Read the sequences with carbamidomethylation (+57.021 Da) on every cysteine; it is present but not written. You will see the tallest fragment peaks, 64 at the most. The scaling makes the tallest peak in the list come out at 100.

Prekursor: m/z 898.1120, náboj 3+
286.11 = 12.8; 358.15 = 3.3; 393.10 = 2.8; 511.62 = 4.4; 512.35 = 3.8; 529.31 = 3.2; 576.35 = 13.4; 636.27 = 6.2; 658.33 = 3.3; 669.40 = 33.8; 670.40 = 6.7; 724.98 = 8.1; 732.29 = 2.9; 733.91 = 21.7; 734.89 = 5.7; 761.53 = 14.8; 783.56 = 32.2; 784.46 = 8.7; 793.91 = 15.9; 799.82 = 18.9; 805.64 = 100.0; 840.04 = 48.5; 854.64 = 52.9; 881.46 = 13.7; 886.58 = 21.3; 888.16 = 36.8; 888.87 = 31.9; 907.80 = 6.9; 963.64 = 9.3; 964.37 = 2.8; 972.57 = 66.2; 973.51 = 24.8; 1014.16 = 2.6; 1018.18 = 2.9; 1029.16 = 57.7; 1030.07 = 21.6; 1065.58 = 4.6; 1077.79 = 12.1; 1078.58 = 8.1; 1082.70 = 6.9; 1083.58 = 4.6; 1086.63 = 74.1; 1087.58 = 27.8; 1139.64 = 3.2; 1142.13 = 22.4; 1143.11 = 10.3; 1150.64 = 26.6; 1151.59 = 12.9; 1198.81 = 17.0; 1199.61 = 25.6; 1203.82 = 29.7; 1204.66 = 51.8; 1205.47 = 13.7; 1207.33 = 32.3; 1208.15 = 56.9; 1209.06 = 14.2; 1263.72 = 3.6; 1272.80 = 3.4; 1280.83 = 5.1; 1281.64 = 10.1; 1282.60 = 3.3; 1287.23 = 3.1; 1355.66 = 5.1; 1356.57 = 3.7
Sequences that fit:
* MFNQDIEK[+8.0142]LVEGEEVVR[+10.0083]ENETR[+10.0083] - near certain
Mods: a heavy SILAC label on K8, a heavy SILAC label on R17 and a heavy SILAC label on R22 | Monoisotopic mass: 2691.3168 Da | Bond coverage: 16 of 21 | Species: Homo sapiens | Order not fixed by the main ion series: E7-K8, E14-R17, T21-R22
Marked peaks:
y2 286.11
b3 393.10
y4 529.31
y9 2+ 576.35
b5 636.27
y5 658.33
y11 2+ 669.40
y18 3+ or y12-H2O 2+ 724.98
b6-NH3 732.29
y12 2+ 733.91
y13 2+ 783.56
y20 3+ 805.64
y14 2+ 840.04
y21 3+ 854.64
y16-H2O 2+ 963.64
y16 2+ 972.57
b17 2+ 1018.18
y17 2+ 1029.16
y18-H2O 2+ 1077.79
b18 2+ 1082.70
y18 2+ 1086.63
b19 2+ 1139.64
y19 2+ 1150.64
y20 2+ 1207.33
y10-NH3 1263.72
y10 1280.83
y21 2+ 1281.64
b11 1355.66
b11 iso1 1356.57

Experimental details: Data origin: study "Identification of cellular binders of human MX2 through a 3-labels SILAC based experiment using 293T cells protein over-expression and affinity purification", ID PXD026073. Sample from Homo sapiens. The study searches for cellular proteins that bind the interferon-induced antiviral protein MX2 in human 293T cells. Tagged MX2, MX1, the MX2 R11-13A mutant, GFP or GFP fused to the MX2 amino-terminal domain, or empty vector were over-expressed in cells labelled by 3-plex SILAC, affinity purified, pooled and compared by binding protein ratios. Experimental condition: strain: 293T; material: cell lysate; extract: streptavidin affinity purification. The enzyme used for digestion was trypsin. MS used: LTQ Orbitrap Velos. Expect fragment mass errors of up to 0.5 m/z.